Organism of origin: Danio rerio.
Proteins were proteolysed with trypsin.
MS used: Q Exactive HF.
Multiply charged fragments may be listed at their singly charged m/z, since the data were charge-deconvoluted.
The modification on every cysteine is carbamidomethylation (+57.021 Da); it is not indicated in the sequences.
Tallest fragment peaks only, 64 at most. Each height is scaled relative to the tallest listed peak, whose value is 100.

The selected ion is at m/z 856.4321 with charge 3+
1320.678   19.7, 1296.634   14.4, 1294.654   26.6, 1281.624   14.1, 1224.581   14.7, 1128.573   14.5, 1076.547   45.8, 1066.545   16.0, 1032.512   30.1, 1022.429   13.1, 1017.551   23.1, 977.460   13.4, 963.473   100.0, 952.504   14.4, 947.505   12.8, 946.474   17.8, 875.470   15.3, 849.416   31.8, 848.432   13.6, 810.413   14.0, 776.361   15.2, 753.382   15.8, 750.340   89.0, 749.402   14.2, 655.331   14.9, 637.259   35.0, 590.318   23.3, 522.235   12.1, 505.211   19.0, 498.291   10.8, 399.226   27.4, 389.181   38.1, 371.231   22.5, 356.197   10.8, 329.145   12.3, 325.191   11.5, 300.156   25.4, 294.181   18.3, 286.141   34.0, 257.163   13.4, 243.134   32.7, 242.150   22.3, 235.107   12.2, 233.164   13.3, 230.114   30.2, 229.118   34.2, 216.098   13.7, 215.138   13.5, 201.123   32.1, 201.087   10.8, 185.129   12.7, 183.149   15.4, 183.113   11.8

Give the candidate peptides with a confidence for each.
VEGLVSGENFLQAFLNVLDQCSK
Est. probability: 99%

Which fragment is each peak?
y8 at 963.473; y6 at 750.340; y9 at 1076.547; y5 at 637.259; b2 at 229.118; b3 at 286.141; a2 at 201.123; y7 at 849.416; b10 at 1032.512; b4 at 399.226; y11 at 1294.654; int(EGL) at 300.156; a4 at 371.231; int(LQ) at 242.150; y4-NH3 at 505.211; b8-H2O at 753.382; b11-NH3 at 1128.573; y4 at 522.235; b5 at 498.291